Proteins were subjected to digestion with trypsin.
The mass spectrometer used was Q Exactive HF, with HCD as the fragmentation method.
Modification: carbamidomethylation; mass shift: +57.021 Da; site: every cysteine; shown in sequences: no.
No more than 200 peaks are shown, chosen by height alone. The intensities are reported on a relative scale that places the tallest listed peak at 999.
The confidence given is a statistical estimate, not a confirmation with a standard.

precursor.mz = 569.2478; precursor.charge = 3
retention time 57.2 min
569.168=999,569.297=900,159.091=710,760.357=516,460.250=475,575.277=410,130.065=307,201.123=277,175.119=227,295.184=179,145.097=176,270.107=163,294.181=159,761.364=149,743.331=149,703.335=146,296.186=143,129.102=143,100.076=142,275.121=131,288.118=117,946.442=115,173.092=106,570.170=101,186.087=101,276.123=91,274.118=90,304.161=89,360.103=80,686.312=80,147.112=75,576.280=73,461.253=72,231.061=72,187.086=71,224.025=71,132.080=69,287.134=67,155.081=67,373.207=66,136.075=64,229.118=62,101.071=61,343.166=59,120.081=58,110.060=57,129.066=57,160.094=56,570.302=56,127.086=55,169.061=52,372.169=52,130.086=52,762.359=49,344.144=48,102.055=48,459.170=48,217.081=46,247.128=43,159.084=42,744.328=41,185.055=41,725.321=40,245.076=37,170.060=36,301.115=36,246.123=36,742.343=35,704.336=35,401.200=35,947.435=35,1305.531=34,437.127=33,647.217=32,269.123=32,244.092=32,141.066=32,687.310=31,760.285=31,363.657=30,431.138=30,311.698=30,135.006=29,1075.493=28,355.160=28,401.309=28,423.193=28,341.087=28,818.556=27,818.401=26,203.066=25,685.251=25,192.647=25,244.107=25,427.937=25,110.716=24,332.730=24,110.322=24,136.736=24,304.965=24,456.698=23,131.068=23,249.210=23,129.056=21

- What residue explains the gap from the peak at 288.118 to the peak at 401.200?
  The step is 113.082; leucine or isoleucine (L/I) has residue mass 113.084 and matches it.

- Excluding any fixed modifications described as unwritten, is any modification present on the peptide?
  No reportable modification.

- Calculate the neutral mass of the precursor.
  1704.722 Da, where the mass equals 3 times (m/z − 1.00728).

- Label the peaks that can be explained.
  159.091 (imm W), 760.357 (y7), 460.250 (y4), 575.277 (y5), 201.123 (int. DI-CO), 175.119 (y1), 145.097 (a2), 270.107 (b3-H2O), 761.364 (y7 13C), 743.331 (y7-NH3), 703.335 (y6), 288.118 (b3), 946.442 (y8), 173.092 (b2), 186.087 (int. GQ), 304.161 (y2), 360.103 (int. DDE), 686.312 (y6-NH3), 576.280 (y5 13C), 461.253 (y4 13C), 231.061 (int. DD), 287.134 (y2-NH3), 155.081 (b2-H2O), 373.207 (a4), 229.118 (int. DI), 101.071 (imm Q), 343.166 (y6-H2O++), 160.094 (imm W 13C), 372.169 (y7-NH3++), 344.144 (int. DID), 102.055 (imm E), 459.170 (int. DIDD), 217.081 (int. TD), 744.328 (y7-NH3 13C), 245.076 (int. DE), 301.115 (int. GQD), 742.343 (y7-H2O), 704.336 (y6 13C), 401.200 (b4), 1305.531 (y11), 244.092 (int. QD), 687.310 (y6-NH3 13C), 203.066 (int. DD-CO), 244.107 (int. WG)

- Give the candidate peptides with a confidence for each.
    ATDIDDEWGQDGVER (99%)

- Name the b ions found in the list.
  b2, b3 and b4.

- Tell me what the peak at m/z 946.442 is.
  m/z 946.442 is y8: the last 8 residues (WGQDGVER), charge 1+.

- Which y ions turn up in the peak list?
  y1, y2, y4, y5, y6, y7, y8 and y11.